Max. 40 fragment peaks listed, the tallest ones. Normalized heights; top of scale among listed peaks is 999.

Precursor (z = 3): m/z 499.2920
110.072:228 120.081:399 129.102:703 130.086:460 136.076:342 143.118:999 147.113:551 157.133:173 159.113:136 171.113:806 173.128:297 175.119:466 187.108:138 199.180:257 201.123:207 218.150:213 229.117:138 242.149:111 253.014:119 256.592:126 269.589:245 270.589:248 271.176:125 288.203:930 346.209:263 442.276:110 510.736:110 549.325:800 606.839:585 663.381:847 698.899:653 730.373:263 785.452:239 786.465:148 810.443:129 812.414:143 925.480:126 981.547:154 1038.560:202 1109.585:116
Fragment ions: {"143.118": "a2", "171.113": "b2", "175.119": "y1", "201.123": "internal LD-CO", "229.117": "internal LD", "271.176": "y2-NH3", "288.203": "y2", "549.325": "y10++", "606.839": "y11++", "663.381": "y12++", "698.899": "y13++", "785.452": "y7", "981.547": "y9-NH3"}
Peptide matches:
- VALDVGRGPTLELR 99%
Modifications: none; Monoisotopic mass: 1494.8518 Da; Mass error: +1.6 ppm; Intensity explained: 52%; Bond coverage: 7 of 13; Protein match: DNA polymerase subunit gamma-2 (POLG2, Q9UHN1); Protein positions: 383-396; Organism: Homo sapiens; Measured neutral mass: 1494.854 Da; Residues whose order the peaks leave open: V5-R7, G8-E12

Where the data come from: The biological material was derived from Homo sapiens. Sample details: material: cell line; strain: JHOS2. The proteins had been digested by trypsin. Tandem mass spectra were obtained by HCD.